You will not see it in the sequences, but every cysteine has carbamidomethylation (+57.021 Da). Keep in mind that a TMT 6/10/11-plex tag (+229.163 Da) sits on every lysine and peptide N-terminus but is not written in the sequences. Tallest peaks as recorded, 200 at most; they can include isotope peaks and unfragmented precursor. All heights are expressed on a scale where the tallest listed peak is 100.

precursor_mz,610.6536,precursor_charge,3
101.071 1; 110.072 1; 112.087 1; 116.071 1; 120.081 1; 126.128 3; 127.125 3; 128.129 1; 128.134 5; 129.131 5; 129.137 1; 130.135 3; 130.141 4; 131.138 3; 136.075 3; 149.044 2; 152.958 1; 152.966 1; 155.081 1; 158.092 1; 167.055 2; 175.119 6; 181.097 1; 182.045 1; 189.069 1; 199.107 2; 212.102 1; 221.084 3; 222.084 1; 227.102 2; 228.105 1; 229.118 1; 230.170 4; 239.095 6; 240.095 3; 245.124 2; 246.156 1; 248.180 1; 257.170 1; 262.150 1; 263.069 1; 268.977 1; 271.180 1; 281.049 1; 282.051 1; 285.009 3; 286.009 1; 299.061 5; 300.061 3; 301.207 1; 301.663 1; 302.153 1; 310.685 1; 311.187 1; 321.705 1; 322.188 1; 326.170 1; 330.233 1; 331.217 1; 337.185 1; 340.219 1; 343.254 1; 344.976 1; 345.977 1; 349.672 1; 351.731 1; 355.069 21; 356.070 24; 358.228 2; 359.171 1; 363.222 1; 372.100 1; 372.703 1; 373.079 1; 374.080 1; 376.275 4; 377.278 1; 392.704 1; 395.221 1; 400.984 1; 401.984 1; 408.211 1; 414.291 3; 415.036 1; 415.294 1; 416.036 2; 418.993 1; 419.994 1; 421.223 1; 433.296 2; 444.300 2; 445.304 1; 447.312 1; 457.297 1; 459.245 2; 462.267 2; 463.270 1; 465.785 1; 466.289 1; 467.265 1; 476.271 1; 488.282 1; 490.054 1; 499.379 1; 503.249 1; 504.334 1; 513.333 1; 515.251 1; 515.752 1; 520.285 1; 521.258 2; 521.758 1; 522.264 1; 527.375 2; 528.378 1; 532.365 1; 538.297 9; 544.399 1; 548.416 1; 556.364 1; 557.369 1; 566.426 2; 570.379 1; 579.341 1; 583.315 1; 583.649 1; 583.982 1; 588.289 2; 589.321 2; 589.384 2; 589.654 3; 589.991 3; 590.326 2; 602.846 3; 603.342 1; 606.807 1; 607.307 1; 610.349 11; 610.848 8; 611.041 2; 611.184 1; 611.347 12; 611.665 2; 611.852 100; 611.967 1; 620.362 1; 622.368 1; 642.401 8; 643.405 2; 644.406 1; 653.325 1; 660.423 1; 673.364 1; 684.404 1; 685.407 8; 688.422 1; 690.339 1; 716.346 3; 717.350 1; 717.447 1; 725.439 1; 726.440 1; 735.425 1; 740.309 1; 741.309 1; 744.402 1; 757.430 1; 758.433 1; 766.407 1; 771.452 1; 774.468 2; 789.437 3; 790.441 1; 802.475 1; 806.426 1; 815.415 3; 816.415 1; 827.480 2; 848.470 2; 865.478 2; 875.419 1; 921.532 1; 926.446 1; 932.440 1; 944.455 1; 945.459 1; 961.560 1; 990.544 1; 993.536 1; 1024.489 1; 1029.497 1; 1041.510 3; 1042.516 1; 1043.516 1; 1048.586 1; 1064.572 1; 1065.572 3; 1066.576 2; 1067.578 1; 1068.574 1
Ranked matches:
  ALLDM[+15.9949]PEVQEHFR | near certain
Modified residues: oxidation on M5
Molecular formula: C78[13C]4H129N20[15N]O24S
Monoisotopic mass: 1828.9345 Da
Mass error: +2.5 ppm
Share of listed intensity explained: 23%
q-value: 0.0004
Observed mass: 1828.939 Da
Assignments: 175.119: y1, 322.188: y2, 459.245: y3, 588.289: y4, 716.346: y5, 815.415: y6, 408.211: y6++, 944.455: y7, 1041.510: y8, 521.258: y8++, 301.207: b1, 414.291: b2, 527.375: b3, 642.401: b4, 789.437: b5, 158.092: y1-NH3, 349.672: y5-H2O++, 926.446: y7-H2O, 1024.489: y8-NH3, 725.439: b5-CH4SO, 499.379: a3, 589.321: parent-CH4SO+++, 101.071: immonium Q, 110.072: immonium H, 112.087: immonium R-NH3, 120.081: immonium F, 230.170: intact tag, 126.128: reporter ion, 127.125: reporter ion, 128.129: reporter ion, 128.134: reporter ion, 129.131: reporter ion, 129.137: reporter ion, 130.135: reporter ion, 130.141: reporter ion, 131.138: reporter ion, 415.294: b2 13C, 521.758: y8++ 13C, 522.264: y8++ 13C2, 528.378: b3 13C, 589.654: parent-CH4SO+++ 13C, 589.991: parent-CH4SO+++ 13C2, 590.326: parent-CH4SO+++ 13C3, 643.405: b4 13C, 644.406: b4 13C2, 717.350: y5 13C, 726.440: b5-CH4SO 13C, 790.441: b5 13C, 816.415: y6 13C, 945.459: y7 13C, 1042.516: y8 13C, 1043.516: y8 13C2

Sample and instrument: Sample origin: Oceanidesulfovibrio marinus. Experimental condition: run type: fraction series; strain: CS1; material: cells. The sample was digested using trypsin. Fragment spectra were generated by HCD and measured on Q Exactive Plus.